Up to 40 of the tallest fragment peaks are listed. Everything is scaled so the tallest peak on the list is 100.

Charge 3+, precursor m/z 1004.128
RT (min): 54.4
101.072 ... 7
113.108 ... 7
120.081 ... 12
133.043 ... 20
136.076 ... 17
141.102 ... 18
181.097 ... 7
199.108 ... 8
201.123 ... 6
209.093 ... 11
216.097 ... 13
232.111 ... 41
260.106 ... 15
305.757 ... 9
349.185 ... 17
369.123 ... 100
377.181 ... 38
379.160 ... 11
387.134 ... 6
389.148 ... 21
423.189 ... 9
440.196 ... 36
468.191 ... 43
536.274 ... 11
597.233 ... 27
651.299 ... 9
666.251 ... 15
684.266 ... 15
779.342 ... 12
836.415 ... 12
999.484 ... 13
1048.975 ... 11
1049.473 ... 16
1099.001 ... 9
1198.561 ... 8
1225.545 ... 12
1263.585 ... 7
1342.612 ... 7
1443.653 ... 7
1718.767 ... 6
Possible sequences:
* EPC(cam)VESLVSQYFQTVT(fo)DYGKDLM(ox)EK, 0.35
* another sequence or form, 0.65
Measured neutral mass: 3009.362 Da
What each peak is: 423.189: y(3), 536.274: y(4), 651.299: y(5), 836.415: y(7), 999.484: y(8), 1342.612: y(11), 1443.653: y(12), 1718.767: y(14), 1048.975: y(17)^2+, 1198.561: y(20)^2+, 387.134: b(3), 1225.545: y(10)-H2O, 209.093: b(2)-H2O, 369.123: b(3)-H2O, 468.191: b(4)-H2O, 597.233: b(5)-H2O, 684.266: b(6)-H2O, 199.108: a(2), 201.123: int. SL, 216.097: int. SQ, 232.111: int. C(cam)V-CO, 260.106: int. C(cam)V, 349.185: int. YGK, 377.181: int. FQT, 379.160: int. SQY, 389.148: int. C(cam)VE, 101.072: imm. Q, 120.081: imm. F, 133.043: imm. C(cam), 136.076: imm. Y, 1049.473: y(17)^2+ M+1

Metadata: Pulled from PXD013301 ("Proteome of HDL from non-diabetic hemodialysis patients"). Origin (species): Homo sapiens. Recorded for this sample: material: HDL from plasma; clinical group: hemodialysis, non-diabetic. Protease used: trypsin. Mass spectrometer used: Q Exactive.